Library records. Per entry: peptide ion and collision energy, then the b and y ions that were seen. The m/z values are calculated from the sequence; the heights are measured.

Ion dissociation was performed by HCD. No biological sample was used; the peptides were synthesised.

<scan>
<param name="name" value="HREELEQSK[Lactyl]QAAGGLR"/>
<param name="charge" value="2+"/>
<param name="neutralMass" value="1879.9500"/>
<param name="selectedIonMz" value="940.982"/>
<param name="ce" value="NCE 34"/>
<mz_array>175.119 1587.797 1087.585 1329.712 794.379 1216.628 1458.755 294.167 669.326 552.253 1209.586 959.527 423.210 544.320 922.438 872.453 672.379 402.246 1337.644 704.844 1706.846 797.384 473.283 1009.470 1593.762 740.363 665.337 1479.719</mz_array>
<intensity_array>100.0 88.0 58.1 42.8 39.5 37.6 35.3 34.4 33.8 29.5 28.5 26.7 20.8 20.4 19.0 18.6 17.9 17.9 17.3 16.4 15.4 13.9 13.9 12.9 12.7 12.2 10.3 10.1</intensity_array>
<ion>"y1+" "y14+" "y10+" "y12+" "b6+" "y11+" "y13+" "b2+" "b10++" "b4+" "b9+" "y9+" "b3+" "y6+" "b7+" "y15++" "y7+" "y4+" "b10+" "b11++" "b15+" "b14++" "y5+" "b8+" "b14+" "b12++" "b5+" "b12+"</ion>
</scan>

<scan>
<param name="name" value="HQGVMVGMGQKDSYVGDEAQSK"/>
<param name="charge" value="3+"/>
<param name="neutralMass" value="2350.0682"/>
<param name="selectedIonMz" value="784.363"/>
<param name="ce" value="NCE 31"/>
<mz_array>734.332 266.125 234.145 833.400 147.113 709.345 433.241 1198.522 1083.495 1043.483 652.324 756.352 678.313 553.255 562.283 355.176 1025.466 996.463 965.438 422.215 897.407 840.385 663.812 727.842 362.203 837.890 1326.617 899.917 850.383 677.310 323.146 599.765 759.845 1511.697 995.443 959.925 895.403 1107.512 809.379 1518.683 1014.972 1918.842</mz_array>
<intensity_array>100.0 82.3 43.7 40.0 39.6 36.6 33.7 27.9 26.0 23.2 22.9 22.1 21.4 21.1 21.1 20.7 16.1 15.3 14.7 14.4 14.2 13.4 11.4 11.3 11.1 10.5 8.2 7.8 7.7 6.1 5.8 5.4 4.8 4.7 4.7 3.9 3.3 2.9 2.9 2.3 1.9 1.9</intensity_array>
<ion>"y7+" "b2+" "y2+" "y8+" "y1+" "b7+" "y4+" "y11+" "y10+" "y20++" "b6+" "y14++" "b13++" "b5+" "y5+" "b7++" "b10+" "y9+" "y18++" "b4+" "b9+" "b8+" "y12++" "y13++" "y3+" "b16++" "y12+" "y17++" "y16++" "y6+" "b3+" "y11++" "b14++" "y14+" "b19++" "b18++" "b17++" "y21++" "b15++" "b14+" "y19++" "b18+"</ion>
</scan>

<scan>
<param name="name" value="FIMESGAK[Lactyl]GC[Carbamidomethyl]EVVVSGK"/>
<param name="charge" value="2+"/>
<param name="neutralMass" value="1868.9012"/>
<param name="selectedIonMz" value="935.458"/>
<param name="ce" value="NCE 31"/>
<mz_array>261.160 291.166 390.235 489.303 204.134 392.200 147.113 717.414 1262.641 1666.781 588.372 934.466 521.243 608.275 833.894 736.333 631.824 665.296 993.471 567.795 740.844 1205.620 861.924 1153.502</mz_array>
<intensity_array>100.0 92.8 54.1 35.4 30.5 15.3 14.6 14.1 12.4 10.5 10.2 9.3 9.0 6.3 5.5 5.0 3.2 2.7 1.7 0.8 0.6 0.3 0.1 0.1</intensity_array>
<ion>"b2+" "y3+" "y4+" "y5+" "y2+" "b3+" "y1+" "y7+" "y12+" "b15+" "y6+" "y9+" "b4+" "b5+" "b15++" "b7+" "y12++" "b6+" "b9+" "y10++" "b13++" "y11+" "y16++" "b10+"</ion>
</scan>

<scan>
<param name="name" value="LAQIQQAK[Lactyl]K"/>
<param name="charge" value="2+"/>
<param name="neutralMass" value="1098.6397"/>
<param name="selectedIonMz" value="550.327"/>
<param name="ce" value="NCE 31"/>
<mz_array>313.187 787.467 147.113 185.128 674.383 546.325 915.526 347.229 418.266 986.563 426.271 337.695 458.267 554.330</mz_array>
<intensity_array>100.0 93.9 77.8 72.0 62.3 48.5 48.2 46.5 36.1 30.2 9.8 8.8 7.4 3.6</intensity_array>
<ion>"b3+" "y6+" "y1+" "b2+" "y5+" "y4+" "y7+" "y2+" "y3+" "y8+" "b4+" "y5++" "y7++" "b5+"</ion>
</scan>

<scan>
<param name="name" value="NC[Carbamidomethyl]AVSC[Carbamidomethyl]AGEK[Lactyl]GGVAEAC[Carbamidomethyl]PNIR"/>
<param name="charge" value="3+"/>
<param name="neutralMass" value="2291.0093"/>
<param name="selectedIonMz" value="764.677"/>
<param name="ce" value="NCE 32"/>
<mz_array>499.299 175.119 1143.557 632.258 1263.509 1086.536 288.203 346.118 250.153 402.246 692.249 763.286 859.409 736.862 1149.466 924.422 1529.738 717.311 800.891 1029.515 659.329 575.237 672.340</mz_array>
<intensity_array>100.0 57.2 42.5 17.2 12.7 9.1 6.7 6.2 5.1 4.7 4.6 4.4 4.3 4.2 3.3 3.1 2.6 1.6 1.6 1.5 1.4 1.1 1.0</intensity_array>
<ion>"y4+" "y1+" "y11+" "b12++" "b12+" "y10+" "y2+" "b3+" "y4++" "y3+" "b6+" "b7+" "y7+" "y13++" "b10+" "y17++" "y14+" "b14++" "y15++" "y9+" "y5+" "b10++" "y12++"</ion>
</scan>

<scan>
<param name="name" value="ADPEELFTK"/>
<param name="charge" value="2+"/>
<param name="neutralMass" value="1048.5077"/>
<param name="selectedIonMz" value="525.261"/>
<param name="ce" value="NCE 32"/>
<mz_array>432.229 863.451 766.398 637.356 187.071 147.113 248.160 395.229 508.313 489.743 978.478 383.703 413.167 655.293 802.362 284.124</mz_array>
<intensity_array>100.0 25.7 21.0 19.6 17.1 11.7 9.2 5.9 5.8 2.7 1.5 0.7 0.6 0.5 0.3 0.3</intensity_array>
<ion>"y7++" "y7+" "y6+" "y5+" "b2+" "y1+" "y2+" "y3+" "y4+" "y8++" "y8+" "y6++" "b4+" "b6+" "b7+" "b3+"</ion>
</scan>

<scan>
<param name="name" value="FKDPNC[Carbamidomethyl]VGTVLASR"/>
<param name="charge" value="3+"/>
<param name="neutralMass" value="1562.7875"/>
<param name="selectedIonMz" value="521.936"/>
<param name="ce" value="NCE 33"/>
<mz_array>703.410 446.272 333.188 545.341 646.388 762.324 175.119 802.478 391.198 602.293 381.666 276.171 262.151 301.650 1019.461 861.392 918.414 962.509 1118.530 273.174 431.200 223.640 488.250 510.234 587.306 1076.552 708.867 1173.604 459.711</mz_array>
<intensity_array>100.0 57.8 30.2 24.5 18.4 15.2 12.5 11.0 9.9 9.1 8.5 8.3 6.5 4.4 3.1 2.7 2.2 2.2 1.9 1.7 1.6 1.3 1.2 1.2 1.0 0.7 0.7 0.5 0.5</intensity_array>
<ion>"y7+" "y4+" "y3+" "y5+" "y6+" "b6+" "y1+" "y8+" "b3+" "b5+" "b6++" "b2+" "y2+" "b5++" "b9+" "b7+" "b8+" "y9+" "b10+" "y5++" "b7++" "y4++" "b4+" "b9++" "y11++" "y10+" "y13++" "y11+" "b8++"</ion>
</scan>

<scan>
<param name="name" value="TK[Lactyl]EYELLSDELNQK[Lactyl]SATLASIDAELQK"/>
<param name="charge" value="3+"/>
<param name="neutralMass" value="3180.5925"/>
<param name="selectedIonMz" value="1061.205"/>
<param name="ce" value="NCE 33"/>
<mz_array>974.515 1346.716 903.478 302.171 431.214 703.362 1188.647 1087.599 836.404 388.255 1259.684 588.335 517.298 818.391 723.320 949.488 147.113 1546.832 594.277 275.171 816.446 1280.589 918.449 1036.520 1151.547</mz_array>
<intensity_array>100.0 73.8 71.6 59.2 55.5 48.6 44.3 43.4 39.7 35.1 31.1 29.9 27.8 23.2 22.4 22.2 21.9 21.4 20.8 19.4 17.7 10.3 7.7 7.5 7.0</intensity_array>
<ion>"y9+" "y13+" "y8+" "b2+" "b3+" "y6+" "y11+" "y10+" "b6+" "y3+" "y12+" "y5+" "y4+" "b13++" "b5+" "b7+" "y1+" "y14+" "b4+" "y2+" "y7+" "b10+" "b14++" "b8+" "b9+"</ion>
</scan>